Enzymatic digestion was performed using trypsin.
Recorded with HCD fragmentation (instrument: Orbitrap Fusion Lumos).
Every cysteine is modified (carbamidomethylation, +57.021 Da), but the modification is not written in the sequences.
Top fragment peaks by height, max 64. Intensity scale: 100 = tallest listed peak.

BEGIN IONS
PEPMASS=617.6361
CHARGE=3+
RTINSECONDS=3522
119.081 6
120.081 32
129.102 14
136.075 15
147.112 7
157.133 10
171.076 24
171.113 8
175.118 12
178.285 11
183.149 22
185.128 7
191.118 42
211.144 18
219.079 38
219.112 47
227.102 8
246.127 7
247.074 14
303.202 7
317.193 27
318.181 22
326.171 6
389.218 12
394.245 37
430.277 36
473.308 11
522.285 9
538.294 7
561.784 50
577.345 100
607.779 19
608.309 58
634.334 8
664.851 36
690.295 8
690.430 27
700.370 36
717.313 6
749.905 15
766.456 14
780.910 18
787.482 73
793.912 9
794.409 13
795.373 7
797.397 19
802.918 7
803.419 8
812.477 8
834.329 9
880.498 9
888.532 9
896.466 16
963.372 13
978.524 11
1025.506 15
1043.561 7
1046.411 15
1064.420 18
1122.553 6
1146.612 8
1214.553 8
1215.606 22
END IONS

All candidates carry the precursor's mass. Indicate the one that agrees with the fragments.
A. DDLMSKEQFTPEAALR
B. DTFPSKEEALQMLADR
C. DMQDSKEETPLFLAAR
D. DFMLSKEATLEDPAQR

It is C, DMQDSKEETPLFLAAR.

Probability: 99%
Assigned peaks:
- 577.345: y5
- 787.482: y7
- 219.079: a2
- 394.245: y7++
- 430.277: y4
- 120.081: F immonium
- 690.430: y6
- 317.193: y3
- 183.149: internal PL-CO
- 1064.420: b9
- 211.144: internal PL
- 1046.411: b9-H2O
- 247.074: b2
- 794.409: y14-NH3++
- 963.372: b8
- 175.118: y1
- 157.133: internal LA-CO
- 834.329: b7
- 793.912: y14-H2O++
- 888.532: y8
- 803.419: y14++ 13C
- 1146.612: y10
- 802.918: y14++
- 185.128: internal LA